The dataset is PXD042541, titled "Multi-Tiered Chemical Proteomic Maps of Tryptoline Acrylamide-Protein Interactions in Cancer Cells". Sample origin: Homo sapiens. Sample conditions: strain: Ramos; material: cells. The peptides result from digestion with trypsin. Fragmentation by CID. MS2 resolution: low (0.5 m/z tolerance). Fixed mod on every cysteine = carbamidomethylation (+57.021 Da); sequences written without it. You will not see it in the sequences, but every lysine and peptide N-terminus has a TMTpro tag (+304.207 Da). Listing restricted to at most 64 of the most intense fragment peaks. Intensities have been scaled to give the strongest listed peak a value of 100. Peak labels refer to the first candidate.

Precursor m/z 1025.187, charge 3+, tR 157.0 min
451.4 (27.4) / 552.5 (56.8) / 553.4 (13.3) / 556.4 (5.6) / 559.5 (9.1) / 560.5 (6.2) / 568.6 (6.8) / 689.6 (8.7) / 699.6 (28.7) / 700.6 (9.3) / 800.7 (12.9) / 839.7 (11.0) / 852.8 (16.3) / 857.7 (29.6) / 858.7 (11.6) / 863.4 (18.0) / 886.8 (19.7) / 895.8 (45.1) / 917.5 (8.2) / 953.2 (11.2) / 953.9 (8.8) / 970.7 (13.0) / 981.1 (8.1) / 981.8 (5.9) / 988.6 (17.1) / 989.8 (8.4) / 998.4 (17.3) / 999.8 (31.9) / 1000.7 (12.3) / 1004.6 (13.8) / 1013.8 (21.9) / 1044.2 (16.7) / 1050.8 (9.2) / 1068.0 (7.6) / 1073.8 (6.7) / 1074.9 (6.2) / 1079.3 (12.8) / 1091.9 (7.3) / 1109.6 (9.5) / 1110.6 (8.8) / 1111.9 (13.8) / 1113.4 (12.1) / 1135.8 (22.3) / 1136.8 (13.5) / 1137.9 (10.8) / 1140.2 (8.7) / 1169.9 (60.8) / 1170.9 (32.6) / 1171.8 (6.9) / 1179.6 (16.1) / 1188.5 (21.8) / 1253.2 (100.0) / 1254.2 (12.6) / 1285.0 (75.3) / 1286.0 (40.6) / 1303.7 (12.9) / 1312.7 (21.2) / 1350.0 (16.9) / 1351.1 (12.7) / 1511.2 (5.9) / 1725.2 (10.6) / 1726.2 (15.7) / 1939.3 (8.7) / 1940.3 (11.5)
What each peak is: 451.4 is y1 +K, 552.5 is y2 +T, 699.6 is y3 +F, 800.7 is y4 +T, 857.7 is y5 +G, 988.6 is y6 +M, 1135.8 is y7 +M[Oxidation], 568.6 is y7(2+), 1350.0 is y9 +DV, 895.8 is y13(2+), 953.2 is y14(2+) +D, 1111.9 is y17(2+) +FGL, 689.6 is b4, 852.8 is b5 +Y, 999.8 is b6 +F, 1169.9 is b8 +GL, 1285.0 is b9 +D, 1511.2 is b11 +PE, 1725.2 is b13 +DV, 863.4 is b13(2+), 1939.3 is b15 +DV, 1188.5 is b19(2+), 839.7 is y5-18, 886.8 is y13-18(2+), 553.4 is y2 M+1, 700.6 is y3 M+1, 858.7 is y5 M+1, 989.8 is y6 M+1, 1000.7 is b6 M+1, 1136.8 is y7 M+1, 1170.9 is b8 M+1, 1286.0 is b9 M+1, 1351.1 is y9 M+1, 1940.3 is b15 M+1
Proposed peptide: GVVEYFGLDPEDVDVM[Oxidation]MGTFTK [0.55] or GVVEYFGLDPEDVDVMM[Oxidation]GTFTK [0.45]